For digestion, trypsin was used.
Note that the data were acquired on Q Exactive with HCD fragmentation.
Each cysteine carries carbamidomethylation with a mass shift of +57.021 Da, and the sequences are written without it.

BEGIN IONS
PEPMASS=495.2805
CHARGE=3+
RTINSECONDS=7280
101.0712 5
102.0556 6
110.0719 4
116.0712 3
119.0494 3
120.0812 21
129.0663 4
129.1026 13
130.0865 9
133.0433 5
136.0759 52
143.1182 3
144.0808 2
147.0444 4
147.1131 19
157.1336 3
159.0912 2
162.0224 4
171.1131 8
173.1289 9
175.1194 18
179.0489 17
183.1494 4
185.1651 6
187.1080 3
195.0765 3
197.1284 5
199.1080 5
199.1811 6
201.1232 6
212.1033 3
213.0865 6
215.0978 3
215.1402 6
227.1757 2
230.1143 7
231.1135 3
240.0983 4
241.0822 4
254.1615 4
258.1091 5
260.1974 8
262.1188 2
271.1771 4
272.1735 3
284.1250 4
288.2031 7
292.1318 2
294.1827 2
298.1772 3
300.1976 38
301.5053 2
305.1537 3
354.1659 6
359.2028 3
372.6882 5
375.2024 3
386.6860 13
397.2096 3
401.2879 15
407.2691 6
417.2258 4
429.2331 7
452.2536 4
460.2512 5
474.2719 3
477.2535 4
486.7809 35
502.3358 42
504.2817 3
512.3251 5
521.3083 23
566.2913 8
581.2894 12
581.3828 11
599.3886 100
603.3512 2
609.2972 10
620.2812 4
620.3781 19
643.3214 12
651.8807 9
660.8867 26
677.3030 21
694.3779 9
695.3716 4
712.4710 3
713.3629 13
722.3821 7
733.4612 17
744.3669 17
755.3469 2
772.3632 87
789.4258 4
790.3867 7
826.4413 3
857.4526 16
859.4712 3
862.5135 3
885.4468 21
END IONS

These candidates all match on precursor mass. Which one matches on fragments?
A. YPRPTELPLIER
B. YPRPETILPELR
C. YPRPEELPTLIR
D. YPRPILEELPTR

The answer is C.

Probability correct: 99%
Identified fragments: 102.0556: immonium E, 136.0759: immonium Y, 171.1131: PT-CO internal, 175.1194: y1, 197.1284: TL-H2O internal, 199.1080: PT internal, 199.1811: LI-CO internal, 215.1402: TL internal, 227.1757: LI internal, 254.1615: PR internal, 271.1771: y2-NH3, 288.2031: y2, 300.1976: y5++, 386.6860: b6++, 401.2879: y3, 417.2258: b3, 502.3358: y4, 581.3828: y5-H2O, 599.3886: y5, 603.3512: y10-H2O++, 609.2972: PRPEE internal, 643.3214: b5, 651.8807: y11-H2O++, 660.8867: y11++, 712.4710: y6, 722.3821: PRPEEL internal, 744.3669: a6, 772.3632: b6, 857.4526: a7, 885.4468: b7